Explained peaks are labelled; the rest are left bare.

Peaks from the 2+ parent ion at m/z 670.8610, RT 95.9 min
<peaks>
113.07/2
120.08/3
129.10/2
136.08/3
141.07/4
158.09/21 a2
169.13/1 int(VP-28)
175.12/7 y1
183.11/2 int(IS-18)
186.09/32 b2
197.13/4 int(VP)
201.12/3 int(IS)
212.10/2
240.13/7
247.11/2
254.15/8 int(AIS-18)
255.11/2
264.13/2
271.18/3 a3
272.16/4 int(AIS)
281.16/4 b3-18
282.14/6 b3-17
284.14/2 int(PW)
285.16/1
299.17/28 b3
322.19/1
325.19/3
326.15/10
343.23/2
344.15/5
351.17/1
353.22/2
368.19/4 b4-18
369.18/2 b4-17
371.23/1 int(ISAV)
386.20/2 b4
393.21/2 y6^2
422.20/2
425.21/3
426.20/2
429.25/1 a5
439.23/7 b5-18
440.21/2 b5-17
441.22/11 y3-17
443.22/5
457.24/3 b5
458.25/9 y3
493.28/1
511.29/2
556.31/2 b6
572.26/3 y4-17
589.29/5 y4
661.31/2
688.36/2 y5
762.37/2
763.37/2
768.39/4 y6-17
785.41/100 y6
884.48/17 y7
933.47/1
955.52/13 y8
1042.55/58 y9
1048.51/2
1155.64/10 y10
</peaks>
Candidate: NAISAVPVMPWR, 99%
Modifications: none; Chemical formula: C61H97N17O15S; Mass error: +0.3 ppm; Order not shown by the fragments: N1-A2, P10-W11

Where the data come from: The digesting enzyme was trypsin. How were the spectra acquired? On Q Exactive HF, using HCD.